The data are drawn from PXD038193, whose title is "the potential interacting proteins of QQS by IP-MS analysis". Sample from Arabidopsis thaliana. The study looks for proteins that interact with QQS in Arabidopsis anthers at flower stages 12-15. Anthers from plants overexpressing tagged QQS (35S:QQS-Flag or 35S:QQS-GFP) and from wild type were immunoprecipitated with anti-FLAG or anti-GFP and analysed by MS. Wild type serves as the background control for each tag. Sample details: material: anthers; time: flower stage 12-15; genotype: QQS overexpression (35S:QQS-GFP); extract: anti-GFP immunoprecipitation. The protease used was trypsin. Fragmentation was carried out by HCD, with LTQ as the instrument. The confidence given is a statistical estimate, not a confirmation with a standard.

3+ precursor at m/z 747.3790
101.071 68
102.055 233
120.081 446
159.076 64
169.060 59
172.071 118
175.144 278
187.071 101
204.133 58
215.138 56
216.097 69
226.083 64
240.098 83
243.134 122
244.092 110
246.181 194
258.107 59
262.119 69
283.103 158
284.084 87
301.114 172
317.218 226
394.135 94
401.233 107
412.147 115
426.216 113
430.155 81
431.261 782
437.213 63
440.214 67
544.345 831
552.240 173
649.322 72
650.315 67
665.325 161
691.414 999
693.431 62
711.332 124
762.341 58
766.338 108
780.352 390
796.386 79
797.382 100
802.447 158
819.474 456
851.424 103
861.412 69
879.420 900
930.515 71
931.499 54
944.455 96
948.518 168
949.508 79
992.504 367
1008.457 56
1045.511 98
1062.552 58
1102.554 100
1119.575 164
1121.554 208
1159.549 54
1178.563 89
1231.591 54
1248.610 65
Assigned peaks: none made
Putative IDs: unassigned
Measured neutral mass: 2239.115 Da